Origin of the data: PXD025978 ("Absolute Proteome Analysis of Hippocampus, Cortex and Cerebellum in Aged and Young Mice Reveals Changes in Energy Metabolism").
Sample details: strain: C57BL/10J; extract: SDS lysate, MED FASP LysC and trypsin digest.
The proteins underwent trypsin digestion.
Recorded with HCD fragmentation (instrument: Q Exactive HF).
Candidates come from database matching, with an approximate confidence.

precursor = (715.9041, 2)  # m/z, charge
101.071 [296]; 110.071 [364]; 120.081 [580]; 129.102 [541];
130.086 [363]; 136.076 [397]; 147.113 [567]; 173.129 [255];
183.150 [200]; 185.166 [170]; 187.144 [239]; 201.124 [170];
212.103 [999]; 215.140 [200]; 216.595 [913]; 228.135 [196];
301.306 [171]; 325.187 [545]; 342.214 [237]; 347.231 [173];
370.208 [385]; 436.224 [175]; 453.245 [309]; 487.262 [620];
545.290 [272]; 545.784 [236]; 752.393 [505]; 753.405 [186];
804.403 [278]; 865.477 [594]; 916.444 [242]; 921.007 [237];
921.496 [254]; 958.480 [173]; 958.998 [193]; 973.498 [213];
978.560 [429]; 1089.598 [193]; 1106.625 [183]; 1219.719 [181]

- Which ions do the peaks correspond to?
  imm Q 101.071, imm F 120.081, y1-H2O 129.102, y1-NH3 130.086, y1 147.113, b2 212.103, int. NL 228.135, b3 325.187, b4 453.245, y7 752.393, y8 865.477, y9 978.560, y10-NH3 1089.598, y10 1106.625

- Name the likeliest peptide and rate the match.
  PNLQILGTNSFVK
Conf.: 99%
Runners-up: -

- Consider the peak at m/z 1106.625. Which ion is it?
  The m/z 1106.625 peak is y10, meaning the last 10 residues (QILGTNSFVK), charge 1+.

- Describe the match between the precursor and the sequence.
  Theory gives m/z 715.9037; the error is then +0.5 ppm.

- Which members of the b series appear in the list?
  b2, b3 and b4.